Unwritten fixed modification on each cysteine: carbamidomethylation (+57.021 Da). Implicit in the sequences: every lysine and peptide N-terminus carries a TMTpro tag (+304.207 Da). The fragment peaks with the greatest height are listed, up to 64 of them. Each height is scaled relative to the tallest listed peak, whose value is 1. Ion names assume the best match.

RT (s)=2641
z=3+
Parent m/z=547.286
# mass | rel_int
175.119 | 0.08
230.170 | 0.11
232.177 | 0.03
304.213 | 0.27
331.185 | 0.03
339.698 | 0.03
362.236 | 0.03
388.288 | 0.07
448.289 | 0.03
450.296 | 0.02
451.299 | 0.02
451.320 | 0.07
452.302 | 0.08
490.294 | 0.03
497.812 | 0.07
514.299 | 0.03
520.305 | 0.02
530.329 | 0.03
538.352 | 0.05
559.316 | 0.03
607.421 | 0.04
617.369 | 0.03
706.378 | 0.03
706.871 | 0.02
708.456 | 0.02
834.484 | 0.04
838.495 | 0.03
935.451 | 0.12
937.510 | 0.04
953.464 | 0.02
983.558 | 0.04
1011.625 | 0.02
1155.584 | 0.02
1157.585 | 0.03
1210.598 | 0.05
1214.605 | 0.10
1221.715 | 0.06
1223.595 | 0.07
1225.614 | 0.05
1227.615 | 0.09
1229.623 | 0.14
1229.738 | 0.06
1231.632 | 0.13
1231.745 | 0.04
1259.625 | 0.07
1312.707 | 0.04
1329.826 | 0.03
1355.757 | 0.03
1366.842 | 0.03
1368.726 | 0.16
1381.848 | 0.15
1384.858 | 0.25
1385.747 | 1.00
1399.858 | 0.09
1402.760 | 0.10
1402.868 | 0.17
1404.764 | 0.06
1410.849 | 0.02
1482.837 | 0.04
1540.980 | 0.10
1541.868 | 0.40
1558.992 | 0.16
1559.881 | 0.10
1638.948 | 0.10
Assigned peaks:
175.12,y_1
607.42,y_2
304.21,y_2 2+
983.56,y_5
362.24,b_1
490.29,b_2
559.32,b_3-H3PO4
706.38,b_4-H3PO4
935.45,b_6-H3PO4
Peptide: GQS[+79.9663]FNDKR
ID confidence: 0.90
Modified residues: phosphorylation on S3; Chemical formula: C55[13C]14H113N16[15N]4O23P; Intensity explained: 12%; Backbone bonds with an ion: 5 of 7; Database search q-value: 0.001; Protein's organism: Mus musculus; Neutral mass: 1638.836 Da

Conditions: Species sampled: Mus musculus. Sample details: material: chondrocytes; extract: phosphopeptide enriched (Fe-NTA); fraction: 09. The protease used was trypsin. The mass spectrometer used for acquisition was Orbitrap Fusion Lumos.